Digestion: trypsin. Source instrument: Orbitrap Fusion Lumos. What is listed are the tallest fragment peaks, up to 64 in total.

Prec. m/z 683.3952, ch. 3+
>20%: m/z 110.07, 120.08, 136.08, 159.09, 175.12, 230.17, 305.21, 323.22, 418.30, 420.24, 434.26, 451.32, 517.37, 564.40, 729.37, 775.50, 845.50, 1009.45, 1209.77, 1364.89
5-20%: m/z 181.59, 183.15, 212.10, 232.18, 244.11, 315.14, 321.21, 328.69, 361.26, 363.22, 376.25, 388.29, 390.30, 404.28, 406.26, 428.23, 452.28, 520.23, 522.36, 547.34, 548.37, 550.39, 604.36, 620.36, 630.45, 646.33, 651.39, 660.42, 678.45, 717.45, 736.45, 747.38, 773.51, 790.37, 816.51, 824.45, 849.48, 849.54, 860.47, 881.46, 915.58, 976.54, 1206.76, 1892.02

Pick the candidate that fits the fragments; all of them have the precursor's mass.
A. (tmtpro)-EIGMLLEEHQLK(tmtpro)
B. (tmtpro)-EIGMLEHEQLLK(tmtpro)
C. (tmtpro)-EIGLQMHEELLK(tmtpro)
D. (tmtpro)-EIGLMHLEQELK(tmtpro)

Selected: C, (tmtpro)-EIGLQMHEELLK(tmtpro).

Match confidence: high
Peak assignments:
451.32: y1
305.21: cleaved tag
110.07: imm. H
564.40: y2
845.50: b5
434.26: b1
547.34: b2
604.36: b3
717.45: b4
976.54: b6
406.26: a1